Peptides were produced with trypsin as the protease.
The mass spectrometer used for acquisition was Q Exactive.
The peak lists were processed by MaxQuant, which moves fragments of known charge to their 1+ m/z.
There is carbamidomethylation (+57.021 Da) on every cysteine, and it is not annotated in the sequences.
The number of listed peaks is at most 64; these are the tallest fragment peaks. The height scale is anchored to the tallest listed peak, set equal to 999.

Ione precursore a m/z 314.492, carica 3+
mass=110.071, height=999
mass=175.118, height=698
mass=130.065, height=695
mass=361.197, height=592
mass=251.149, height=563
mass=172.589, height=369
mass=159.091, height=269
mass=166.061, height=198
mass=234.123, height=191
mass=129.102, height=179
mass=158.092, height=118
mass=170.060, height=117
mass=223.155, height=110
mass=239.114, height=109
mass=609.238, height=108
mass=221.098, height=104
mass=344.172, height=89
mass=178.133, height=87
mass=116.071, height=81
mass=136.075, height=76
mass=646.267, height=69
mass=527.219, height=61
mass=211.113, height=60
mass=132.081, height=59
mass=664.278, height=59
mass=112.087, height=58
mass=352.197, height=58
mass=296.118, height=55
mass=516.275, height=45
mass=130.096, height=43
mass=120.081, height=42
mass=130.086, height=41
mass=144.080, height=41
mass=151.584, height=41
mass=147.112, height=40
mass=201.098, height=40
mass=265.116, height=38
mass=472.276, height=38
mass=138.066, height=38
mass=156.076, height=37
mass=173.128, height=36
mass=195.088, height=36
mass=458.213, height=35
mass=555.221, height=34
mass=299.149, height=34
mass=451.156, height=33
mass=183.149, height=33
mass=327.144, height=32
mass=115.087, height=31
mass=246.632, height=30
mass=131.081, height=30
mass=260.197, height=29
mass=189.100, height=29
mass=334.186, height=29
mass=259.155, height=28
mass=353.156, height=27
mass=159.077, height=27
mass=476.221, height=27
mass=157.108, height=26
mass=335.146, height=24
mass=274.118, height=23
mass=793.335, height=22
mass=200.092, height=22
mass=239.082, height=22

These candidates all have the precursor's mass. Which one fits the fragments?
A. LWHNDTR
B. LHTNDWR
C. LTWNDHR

B. In terms of matched b and y ions, the counts are 1 for A, 5 for B and 1 for C.

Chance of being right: 98%
Fragment annotation: imm H (110.071) | imm R-NH3 (112.087) | y1-H2O (157.108) | y1-NH3 (158.092) | imm W (159.091) | y2-NH3^2+ (172.589) | y1 (175.118) | a2 (223.155) | int. HT (239.114) | b2 (251.149) | b3-H2O (334.186) | int. HTN-H2O (335.146) | y2-NH3 (344.172) | b3 (352.197) | int. HTN (353.156) | y2 (361.197) | y3-H2O (458.213) | y3 (476.221)